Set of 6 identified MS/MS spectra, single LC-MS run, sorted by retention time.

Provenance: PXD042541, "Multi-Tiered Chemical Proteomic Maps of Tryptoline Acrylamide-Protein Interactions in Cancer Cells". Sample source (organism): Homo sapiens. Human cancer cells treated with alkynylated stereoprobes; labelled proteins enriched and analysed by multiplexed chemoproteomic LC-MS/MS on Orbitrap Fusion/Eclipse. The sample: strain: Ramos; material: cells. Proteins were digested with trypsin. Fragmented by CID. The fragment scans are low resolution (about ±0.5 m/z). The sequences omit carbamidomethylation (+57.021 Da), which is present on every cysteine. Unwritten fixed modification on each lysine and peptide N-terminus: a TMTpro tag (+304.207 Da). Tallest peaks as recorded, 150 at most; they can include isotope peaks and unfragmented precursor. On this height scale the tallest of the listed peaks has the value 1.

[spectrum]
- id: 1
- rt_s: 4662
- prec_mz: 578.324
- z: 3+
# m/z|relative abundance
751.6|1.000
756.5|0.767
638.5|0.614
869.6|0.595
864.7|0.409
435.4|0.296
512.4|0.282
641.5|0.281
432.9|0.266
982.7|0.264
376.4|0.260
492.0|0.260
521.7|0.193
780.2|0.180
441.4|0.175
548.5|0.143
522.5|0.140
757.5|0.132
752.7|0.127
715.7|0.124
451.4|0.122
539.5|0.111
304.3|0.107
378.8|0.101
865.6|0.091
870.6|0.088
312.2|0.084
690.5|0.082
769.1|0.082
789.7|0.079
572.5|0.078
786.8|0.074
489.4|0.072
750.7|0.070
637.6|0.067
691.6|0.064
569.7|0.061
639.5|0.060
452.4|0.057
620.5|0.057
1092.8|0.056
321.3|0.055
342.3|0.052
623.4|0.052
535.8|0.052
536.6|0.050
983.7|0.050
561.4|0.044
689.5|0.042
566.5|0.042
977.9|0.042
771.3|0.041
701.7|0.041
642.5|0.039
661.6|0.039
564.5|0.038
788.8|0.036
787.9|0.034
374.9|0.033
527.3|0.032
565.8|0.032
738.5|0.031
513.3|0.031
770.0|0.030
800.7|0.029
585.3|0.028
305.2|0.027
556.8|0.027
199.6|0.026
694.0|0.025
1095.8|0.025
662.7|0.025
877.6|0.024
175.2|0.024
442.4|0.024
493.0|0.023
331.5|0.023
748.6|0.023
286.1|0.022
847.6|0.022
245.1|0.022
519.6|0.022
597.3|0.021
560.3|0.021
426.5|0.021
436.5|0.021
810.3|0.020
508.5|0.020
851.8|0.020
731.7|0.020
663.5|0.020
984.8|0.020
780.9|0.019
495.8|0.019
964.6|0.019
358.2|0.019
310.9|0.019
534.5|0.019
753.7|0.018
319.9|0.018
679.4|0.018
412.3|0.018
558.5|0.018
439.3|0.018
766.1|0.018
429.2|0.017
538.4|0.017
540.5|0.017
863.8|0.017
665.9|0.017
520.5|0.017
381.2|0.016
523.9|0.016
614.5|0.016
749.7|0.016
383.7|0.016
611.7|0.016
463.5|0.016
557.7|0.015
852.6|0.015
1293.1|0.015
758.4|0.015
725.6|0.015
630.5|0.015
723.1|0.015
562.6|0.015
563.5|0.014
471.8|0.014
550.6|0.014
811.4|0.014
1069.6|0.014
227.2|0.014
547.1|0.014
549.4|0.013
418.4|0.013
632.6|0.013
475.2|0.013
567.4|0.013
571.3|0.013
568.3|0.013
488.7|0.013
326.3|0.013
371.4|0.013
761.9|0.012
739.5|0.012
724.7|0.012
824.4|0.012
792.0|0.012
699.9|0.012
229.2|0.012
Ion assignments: 175.2 (y1); 304.3 (y2); 321.3 (y5 2+); 376.4 (b4 2+); 378.8 (y6 2+); 435.4 (y7 2+); 441.4 (y3); 442.4 (y3 isotope); 489.4 (b6 2+); 492.0 (y8 2+); 512.4 (y4); 513.3 (y4 isotope); 539.5 (b2); 540.5 (b2 isotope); 548.5 (y9 2+); 620.5 (b3-H2O); 623.4 (y5-H2O); 638.5 (b3); 639.5 (b3 isotope); 641.5 (y5 or y11 2+); 715.7 (b10 2+); 738.5 (y6-H2O); 739.5 (y6-H2O isotope); 751.6 (b4); 752.7 (b4 isotope); 756.5 (y6); 757.5 (y6 isotope); 780.2 (b11 2+); 864.7 (b5); 865.6 (b5 isotope); 869.6 (y7); 870.6 (y7 isotope); 977.9 (b6); 982.7 (y8); 983.7 (y8 isotope); 1092.8 (b7); 1095.8 (y9)
Top candidate: FSVIILDEAHER (99%)
Intensity explained: 66%
Source protein: Probable ATP-dependent RNA helicase DHX40 (DHX40, Q8IX18)
Position in protein: 167-178
Species: Homo sapiens
Observed mass: 1731.950 Da

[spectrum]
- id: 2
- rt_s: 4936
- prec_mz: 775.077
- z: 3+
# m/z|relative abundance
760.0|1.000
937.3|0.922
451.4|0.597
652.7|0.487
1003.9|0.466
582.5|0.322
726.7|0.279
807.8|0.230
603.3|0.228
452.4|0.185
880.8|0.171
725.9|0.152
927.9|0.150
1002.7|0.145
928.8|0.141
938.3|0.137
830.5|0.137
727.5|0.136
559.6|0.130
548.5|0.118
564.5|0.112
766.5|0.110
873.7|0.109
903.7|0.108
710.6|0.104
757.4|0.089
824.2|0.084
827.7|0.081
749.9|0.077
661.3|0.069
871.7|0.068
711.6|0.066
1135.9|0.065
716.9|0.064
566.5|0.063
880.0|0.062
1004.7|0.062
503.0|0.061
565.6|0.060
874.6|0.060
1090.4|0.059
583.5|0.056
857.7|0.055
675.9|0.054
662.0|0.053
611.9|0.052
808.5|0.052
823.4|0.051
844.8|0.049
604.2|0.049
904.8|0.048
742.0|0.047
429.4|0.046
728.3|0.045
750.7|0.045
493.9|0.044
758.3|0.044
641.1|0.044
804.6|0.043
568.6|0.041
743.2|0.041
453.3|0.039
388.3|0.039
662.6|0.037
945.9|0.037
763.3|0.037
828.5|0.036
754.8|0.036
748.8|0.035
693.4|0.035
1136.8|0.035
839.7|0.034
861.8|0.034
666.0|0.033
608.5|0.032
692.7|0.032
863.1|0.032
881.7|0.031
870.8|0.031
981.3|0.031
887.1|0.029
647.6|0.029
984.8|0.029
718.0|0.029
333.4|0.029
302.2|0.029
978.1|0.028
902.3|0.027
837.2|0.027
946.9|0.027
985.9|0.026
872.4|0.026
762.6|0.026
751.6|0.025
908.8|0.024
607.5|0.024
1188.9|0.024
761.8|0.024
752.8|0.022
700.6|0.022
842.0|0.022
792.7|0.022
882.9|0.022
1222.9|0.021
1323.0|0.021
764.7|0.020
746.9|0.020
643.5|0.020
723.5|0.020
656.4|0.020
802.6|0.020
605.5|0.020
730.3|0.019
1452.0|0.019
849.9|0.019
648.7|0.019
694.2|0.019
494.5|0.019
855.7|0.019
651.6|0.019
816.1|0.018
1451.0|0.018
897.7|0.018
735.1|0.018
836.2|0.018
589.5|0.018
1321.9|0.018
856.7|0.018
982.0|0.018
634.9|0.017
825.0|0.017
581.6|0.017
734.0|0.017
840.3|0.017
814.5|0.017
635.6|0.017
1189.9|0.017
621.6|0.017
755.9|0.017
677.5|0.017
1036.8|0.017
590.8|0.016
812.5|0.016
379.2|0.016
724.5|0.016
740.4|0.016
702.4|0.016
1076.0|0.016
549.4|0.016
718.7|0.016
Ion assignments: 451.4 (y1); 452.4 (y1 isotope); 503.0 (b7 2+); 559.6 (b8-H2O 2+); 564.5 (y2-H2O); 582.5 (y2); 583.5 (y2 isotope); 608.5 (b3); 652.7 (b10-H2O 2+); 710.6 (y3); 725.9 (b11 2+); 760.0 (y10 2+); 804.6 (b5); 807.8 (b12 2+); 873.7 (y4); 874.6 (y4 isotope); 903.7 (b6); 904.8 (b6 isotope); 937.3 (b14 2+); 1002.7 (y5); 1135.9 (b8); 1136.8 (b8 isotope); 1188.9 (y7); 1189.9 (y7 isotope); 1222.9 (b9); 1321.9 (b10)
Top candidate: SSEPVVTMSVEYQMK (99%)
Intensity explained: 47%
Source protein: Protein SON (SON, P18583)
Position in protein: 259-273
Species: Homo sapiens
Observed mass: 2322.209 Da

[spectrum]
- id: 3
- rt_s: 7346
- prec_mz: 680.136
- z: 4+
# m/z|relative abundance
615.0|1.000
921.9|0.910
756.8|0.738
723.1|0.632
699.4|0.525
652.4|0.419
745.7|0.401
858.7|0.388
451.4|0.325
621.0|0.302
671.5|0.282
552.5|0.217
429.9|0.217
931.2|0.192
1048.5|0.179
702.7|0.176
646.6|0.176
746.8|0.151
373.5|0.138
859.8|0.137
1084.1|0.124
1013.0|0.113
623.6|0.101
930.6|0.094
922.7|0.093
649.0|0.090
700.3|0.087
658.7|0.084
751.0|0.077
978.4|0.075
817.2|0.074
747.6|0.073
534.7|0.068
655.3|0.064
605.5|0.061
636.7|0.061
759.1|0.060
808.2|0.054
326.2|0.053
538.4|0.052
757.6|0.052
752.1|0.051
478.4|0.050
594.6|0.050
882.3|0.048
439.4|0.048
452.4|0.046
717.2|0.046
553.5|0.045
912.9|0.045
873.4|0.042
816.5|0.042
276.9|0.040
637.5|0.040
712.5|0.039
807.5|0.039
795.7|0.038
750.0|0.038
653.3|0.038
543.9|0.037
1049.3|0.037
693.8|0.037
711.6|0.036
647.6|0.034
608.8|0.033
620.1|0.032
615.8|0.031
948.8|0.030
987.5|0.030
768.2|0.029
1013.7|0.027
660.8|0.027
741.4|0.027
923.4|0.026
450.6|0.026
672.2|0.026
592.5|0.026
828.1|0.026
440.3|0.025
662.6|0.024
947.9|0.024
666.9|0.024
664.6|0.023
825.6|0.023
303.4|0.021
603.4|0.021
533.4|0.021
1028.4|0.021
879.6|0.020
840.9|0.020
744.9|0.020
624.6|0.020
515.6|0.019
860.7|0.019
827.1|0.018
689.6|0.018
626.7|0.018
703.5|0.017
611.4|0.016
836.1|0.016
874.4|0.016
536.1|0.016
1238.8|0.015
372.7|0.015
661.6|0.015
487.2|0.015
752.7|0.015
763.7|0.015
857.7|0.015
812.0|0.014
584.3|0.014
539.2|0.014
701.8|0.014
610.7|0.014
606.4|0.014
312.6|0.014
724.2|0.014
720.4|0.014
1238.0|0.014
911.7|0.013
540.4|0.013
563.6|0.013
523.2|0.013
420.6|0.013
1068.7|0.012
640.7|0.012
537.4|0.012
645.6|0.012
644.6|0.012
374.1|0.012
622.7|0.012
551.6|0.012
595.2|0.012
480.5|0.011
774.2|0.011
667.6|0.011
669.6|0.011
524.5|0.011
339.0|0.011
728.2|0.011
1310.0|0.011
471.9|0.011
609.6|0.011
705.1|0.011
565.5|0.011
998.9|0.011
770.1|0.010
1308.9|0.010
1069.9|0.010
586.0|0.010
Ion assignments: 373.5 (b4 2+); 429.9 (b5 2+); 451.4 (y1); 452.4 (y1 isotope); 533.4 (b2); 552.5 (y2); 553.5 (y2 isotope); 605.5 (y3-H2O); 606.4 (y3-H2O isotope); 621.0 (y15 3+); 623.6 (y3); 624.6 (y3 isotope); 646.6 (b3); 647.6 (b3 isotope); 649.0 (b9 2+); 658.7 (y16 3+); 699.4 (b10 2+); 702.7 (y11-H2O 2+); 711.6 (y11 2+); 745.7 (b4); 746.8 (b4 isotope); 768.2 (y12 2+); 825.6 (y13 2+); 858.7 (b5); 859.8 (b5 isotope); 879.6 (b14 2+); 882.3 (y14 2+); 930.6 (y15 2+); 1013.0 (b16 2+); 1048.5 (b17 2+)
Top candidate: DILVLPLDLTDTGSHEAATK (99%)
Intensity explained: 36%
Source protein: Dehydrogenase/reductase SDR family member 7 (DHRS7, Q9Y394)
Position in protein: 104-123
Species: Homo sapiens
Observed mass: 2716.515 Da

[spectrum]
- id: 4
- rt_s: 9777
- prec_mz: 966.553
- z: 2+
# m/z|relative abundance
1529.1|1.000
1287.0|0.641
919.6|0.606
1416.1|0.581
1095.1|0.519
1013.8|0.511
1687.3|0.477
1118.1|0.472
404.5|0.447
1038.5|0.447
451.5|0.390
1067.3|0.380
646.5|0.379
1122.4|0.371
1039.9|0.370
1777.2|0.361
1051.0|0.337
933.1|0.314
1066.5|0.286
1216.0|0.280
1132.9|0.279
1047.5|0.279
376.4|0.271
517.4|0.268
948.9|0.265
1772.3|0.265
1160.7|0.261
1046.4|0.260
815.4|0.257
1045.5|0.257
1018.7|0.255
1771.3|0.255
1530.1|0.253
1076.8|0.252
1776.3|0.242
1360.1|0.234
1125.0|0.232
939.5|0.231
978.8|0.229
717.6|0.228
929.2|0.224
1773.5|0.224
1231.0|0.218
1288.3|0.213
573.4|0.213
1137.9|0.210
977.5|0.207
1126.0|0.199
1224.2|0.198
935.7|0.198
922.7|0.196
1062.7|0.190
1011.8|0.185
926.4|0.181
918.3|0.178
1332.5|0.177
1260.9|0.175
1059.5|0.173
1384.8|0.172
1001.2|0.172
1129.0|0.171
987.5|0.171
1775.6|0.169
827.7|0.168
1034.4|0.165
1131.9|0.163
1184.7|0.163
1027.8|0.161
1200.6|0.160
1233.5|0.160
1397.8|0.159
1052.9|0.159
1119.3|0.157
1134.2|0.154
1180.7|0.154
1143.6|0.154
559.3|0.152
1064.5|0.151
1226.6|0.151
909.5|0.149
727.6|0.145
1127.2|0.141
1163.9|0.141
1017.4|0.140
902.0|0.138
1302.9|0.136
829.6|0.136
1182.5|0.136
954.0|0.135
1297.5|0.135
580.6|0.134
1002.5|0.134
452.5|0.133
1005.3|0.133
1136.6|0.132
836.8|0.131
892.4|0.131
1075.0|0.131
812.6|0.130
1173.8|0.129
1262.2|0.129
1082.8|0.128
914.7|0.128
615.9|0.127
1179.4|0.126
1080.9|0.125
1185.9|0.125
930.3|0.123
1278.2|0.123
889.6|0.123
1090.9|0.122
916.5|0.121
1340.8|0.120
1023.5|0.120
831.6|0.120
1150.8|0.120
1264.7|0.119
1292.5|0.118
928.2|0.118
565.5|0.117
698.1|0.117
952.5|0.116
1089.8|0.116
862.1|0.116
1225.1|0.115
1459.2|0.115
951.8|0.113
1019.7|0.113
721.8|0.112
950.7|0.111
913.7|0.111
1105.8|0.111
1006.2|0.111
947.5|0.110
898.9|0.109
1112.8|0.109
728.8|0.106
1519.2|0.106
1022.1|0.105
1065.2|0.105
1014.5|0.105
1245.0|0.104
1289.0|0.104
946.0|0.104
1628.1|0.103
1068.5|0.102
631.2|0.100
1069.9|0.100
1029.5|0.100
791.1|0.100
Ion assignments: 404.5 (b1); 646.5 (b3); 717.6 (b4); 914.7 (y8); 919.6 (b6); 1013.8 (y9); 1018.7 (b7); 1019.7 (b7 isotope); 1118.1 (b8); 1129.0 (y10); 1216.0 (y11); 1231.0 (b9); 1287.0 (y12); 1360.1 (b10); 1416.1 (y13); 1459.2 (b11); 1529.1 (y14); 1530.1 (y14 isotope); 1687.3 (b13)
Top candidate: VIEASDVVLEVLDAR (99%)
Intensity explained: 24%
Source protein: Guanine nucleotide-binding protein-like 3 (GNL3, Q9BVP2)
Position in protein: 137-151
Species: Homo sapiens
Observed mass: 1931.091 Da

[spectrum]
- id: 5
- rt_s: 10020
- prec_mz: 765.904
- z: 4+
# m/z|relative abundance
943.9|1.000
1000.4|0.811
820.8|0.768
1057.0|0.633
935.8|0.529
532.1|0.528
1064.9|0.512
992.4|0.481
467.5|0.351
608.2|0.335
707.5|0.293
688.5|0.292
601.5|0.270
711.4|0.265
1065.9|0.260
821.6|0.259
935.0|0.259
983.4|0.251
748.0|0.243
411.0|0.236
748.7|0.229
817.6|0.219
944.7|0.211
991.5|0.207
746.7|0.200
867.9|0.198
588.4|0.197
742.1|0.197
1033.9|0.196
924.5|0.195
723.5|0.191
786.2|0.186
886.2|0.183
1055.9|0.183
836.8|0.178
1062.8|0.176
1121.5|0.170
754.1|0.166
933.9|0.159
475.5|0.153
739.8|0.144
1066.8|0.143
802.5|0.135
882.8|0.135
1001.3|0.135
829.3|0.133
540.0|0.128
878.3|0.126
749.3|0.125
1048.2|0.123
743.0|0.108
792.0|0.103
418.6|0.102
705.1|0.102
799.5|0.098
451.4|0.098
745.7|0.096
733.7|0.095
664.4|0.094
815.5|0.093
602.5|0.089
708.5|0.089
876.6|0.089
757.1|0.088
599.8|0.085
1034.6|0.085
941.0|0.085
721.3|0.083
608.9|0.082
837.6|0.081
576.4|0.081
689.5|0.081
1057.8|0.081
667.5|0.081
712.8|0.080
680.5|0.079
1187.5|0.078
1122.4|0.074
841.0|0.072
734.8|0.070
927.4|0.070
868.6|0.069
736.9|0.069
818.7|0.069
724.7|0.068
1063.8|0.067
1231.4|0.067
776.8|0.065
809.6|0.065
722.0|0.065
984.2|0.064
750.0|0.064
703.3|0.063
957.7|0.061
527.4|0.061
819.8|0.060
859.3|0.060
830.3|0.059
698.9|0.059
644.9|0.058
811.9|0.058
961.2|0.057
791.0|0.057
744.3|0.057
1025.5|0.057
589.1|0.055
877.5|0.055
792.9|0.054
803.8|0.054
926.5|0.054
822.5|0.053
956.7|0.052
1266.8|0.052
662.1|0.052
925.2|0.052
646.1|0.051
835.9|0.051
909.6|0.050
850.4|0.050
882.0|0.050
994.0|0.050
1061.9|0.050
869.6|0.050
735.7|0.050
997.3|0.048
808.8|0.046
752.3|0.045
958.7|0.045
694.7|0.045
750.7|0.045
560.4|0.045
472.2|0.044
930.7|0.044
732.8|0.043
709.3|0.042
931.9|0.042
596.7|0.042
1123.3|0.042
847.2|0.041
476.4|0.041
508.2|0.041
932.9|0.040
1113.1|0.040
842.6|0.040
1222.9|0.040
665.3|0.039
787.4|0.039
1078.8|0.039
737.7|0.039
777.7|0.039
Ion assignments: 467.5 (b6 2+); 532.1 (b7 2+); 601.5 (y5); 602.5 (y5 isotope); 608.2 (y10 2+); 688.5 (y6); 707.5 (b4); 708.5 (b4 isotope); 721.3 (y12 2+); 799.5 (y7-H2O); 817.6 (y7); 818.7 (y7 isotope); 820.8 (b5); 821.6 (b5 isotope); 829.3 (y14 2+ or y21 3+); 867.9 (b13 2+); 886.2 (y15 2+); 924.5 (b14 2+); 943.9 (y16 2+); 1000.4 (y17 2+); 1062.8 (b7); 1063.8 (b7 isotope); 1064.9 (y18 2+)
Top candidate: ITGMLLEIDNSELLHM[Oxidation]LESPESLR (99%)
Intensity explained: 35%
Observed mass: 3059.587 Da

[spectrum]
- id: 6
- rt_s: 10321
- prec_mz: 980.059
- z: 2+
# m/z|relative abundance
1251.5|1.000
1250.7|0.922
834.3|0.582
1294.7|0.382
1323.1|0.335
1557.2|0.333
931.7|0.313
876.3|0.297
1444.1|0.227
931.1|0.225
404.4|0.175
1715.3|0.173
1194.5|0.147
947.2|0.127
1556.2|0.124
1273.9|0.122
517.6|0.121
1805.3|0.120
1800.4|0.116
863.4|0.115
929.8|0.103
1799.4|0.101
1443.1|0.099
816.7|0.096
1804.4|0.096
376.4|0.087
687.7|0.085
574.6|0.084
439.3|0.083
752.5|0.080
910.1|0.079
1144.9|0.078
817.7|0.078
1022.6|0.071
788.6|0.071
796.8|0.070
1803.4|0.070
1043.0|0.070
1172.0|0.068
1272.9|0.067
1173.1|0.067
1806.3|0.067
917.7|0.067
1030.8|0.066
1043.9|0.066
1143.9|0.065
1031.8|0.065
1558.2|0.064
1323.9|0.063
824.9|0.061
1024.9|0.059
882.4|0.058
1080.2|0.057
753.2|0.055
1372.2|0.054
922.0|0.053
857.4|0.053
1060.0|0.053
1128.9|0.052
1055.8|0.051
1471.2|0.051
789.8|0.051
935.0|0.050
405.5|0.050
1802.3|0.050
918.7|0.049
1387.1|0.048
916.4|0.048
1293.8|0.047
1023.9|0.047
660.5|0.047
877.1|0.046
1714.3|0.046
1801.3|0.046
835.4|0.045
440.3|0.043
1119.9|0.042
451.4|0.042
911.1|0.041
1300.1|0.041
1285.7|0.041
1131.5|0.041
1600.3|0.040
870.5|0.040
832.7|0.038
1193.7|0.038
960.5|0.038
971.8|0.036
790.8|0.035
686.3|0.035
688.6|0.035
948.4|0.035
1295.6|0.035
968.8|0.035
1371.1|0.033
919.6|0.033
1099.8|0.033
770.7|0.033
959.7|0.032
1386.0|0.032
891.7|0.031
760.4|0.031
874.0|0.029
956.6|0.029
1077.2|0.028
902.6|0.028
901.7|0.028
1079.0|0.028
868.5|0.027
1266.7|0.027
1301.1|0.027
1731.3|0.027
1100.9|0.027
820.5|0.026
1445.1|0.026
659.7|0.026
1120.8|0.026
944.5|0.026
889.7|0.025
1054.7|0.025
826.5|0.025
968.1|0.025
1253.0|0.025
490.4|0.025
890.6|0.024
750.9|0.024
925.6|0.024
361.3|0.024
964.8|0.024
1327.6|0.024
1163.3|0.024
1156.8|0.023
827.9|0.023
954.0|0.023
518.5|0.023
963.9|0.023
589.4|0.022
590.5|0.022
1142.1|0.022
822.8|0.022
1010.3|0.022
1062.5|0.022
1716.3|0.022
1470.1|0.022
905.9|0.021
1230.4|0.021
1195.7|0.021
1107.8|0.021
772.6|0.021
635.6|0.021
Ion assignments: 361.3 (y3); 376.4 (a1); 404.4 (b1); 405.5 (b1 isotope); 490.4 (y4); 517.6 (b2); 518.5 (b2 isotope); 574.6 (b3); 589.4 (y5); 659.7 (a4); 660.5 (y6); 687.7 (b4); 688.6 (b4 isotope); 788.6 (y7); 816.7 (b5); 917.7 (y8); 918.7 (y8 isotope); 929.8 (b6); 1024.9 (b7-H2O); 1030.8 (y9); 1172.0 (b8); 1272.9 (y11); 1386.0 (y12); 1443.1 (y13); 1470.1 (b11); 1556.2 (y14)
Top candidate: VLGIELLEQAVEDAR (90%)
Intensity explained: 15%
Source protein: tRNA (uracil-5-)-methyltransferase homolog B (TRMT2B, Q96GJ1)
Position in protein: 369-383
Species: Homo sapiens
Observed mass: 1958.103 Da